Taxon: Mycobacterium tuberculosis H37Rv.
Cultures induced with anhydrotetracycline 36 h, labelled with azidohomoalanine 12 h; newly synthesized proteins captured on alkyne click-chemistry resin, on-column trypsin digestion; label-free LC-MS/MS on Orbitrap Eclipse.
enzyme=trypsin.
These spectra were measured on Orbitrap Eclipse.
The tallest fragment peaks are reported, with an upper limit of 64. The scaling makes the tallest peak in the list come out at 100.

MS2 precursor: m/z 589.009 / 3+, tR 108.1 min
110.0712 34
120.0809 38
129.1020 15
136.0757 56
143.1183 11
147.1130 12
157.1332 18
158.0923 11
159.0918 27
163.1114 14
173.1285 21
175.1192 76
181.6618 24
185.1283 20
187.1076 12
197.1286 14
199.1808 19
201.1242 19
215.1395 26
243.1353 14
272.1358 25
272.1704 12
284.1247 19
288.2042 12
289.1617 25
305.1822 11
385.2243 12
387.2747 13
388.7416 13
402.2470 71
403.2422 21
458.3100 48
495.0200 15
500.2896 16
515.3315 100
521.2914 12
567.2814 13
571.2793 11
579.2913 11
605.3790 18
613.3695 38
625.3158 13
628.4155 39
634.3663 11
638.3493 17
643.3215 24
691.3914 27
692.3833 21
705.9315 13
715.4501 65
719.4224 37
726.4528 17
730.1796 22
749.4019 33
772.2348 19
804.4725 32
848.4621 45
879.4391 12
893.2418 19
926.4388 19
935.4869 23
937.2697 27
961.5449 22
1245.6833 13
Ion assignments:
ion	m/z
y1	175.1192
y4	458.3100
y7	848.4621
immonium F	120.0809
y6	719.4224
immonium H	110.0712
b8	804.4725
b7	691.3914
y8	961.5449
b2	185.1283
a2	157.1332
y5	605.3790
y3	387.2747
y11	1245.6833
y2	288.2042
y1-NH3	158.0923
b6	634.3663
Top hit: IAVVHNGIIENFAVLR
Confidence in the match: very strong
PTMs: none
Formula: C81H133N23O21
Organism: Mycobacterium tuberculosis